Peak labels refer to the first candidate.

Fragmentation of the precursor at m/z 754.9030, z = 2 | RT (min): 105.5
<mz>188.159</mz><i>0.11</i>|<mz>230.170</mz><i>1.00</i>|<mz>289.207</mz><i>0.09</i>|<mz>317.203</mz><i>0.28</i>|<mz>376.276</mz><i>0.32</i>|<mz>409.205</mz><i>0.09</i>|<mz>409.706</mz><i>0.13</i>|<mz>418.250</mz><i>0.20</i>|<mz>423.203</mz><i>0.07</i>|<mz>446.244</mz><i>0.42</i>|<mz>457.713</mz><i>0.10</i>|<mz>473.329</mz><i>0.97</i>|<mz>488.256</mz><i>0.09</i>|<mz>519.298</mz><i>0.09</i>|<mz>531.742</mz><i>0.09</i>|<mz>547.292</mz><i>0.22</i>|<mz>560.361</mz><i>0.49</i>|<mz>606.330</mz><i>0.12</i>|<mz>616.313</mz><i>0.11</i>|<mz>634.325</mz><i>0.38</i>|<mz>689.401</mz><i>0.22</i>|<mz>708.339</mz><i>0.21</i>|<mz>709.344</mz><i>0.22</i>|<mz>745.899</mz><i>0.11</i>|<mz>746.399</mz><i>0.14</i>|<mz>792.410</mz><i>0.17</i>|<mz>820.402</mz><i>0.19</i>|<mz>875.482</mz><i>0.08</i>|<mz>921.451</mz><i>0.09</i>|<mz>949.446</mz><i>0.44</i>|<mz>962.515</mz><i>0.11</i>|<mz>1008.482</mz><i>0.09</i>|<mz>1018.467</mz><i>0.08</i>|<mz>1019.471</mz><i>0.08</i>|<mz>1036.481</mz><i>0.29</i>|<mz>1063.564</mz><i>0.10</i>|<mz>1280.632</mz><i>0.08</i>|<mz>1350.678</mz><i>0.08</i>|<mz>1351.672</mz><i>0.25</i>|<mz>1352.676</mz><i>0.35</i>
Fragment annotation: y1 376.276 | y2 473.329 | y3 560.361 | y4 689.401 | y5 875.482 | y6 962.515 | y7 1063.564 | b1 317.203 | b2 446.244 | b3 547.292 | b4 634.325 | b5 820.402 | b6 949.446 | b7 1036.481 | b4-H2O 616.313 | b7-H2O 1018.467 | a1 289.207 | a2 418.250 | a3 519.298 | a4 606.330 | a5 792.410 | a6 921.451 | a7 1008.482 | p-H2O++ 745.899 | tag ion 230.170 | p-H2O++ isotope 746.399 | b7-H2O isotope 1019.471
Peptide call: (+229.16)-SETSWESPK(+229.16)
Conf.: secure, 99%
Chemical formula: C61[13C]8H107N13[15N]2O22 | Monoisotopic mass: 1507.7924 Da | Precursor mass error: -0.6 ppm | Bonds covered: 8 of 8 | Protein: Protein LYRIC (MTDH, Q86UE4)

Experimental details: The sample was prepared from Homo sapiens. Sample conditions: material: lung tissue; clinical group: never-smoker lung adenocarcinoma without EGFR or ALK alteration; extract: tryptic peptides, high-pH reversed-phase fraction, global proteome; fraction: 6. Digested with trypsin. Fragment spectra were generated by HCD and measured on Q Exactive.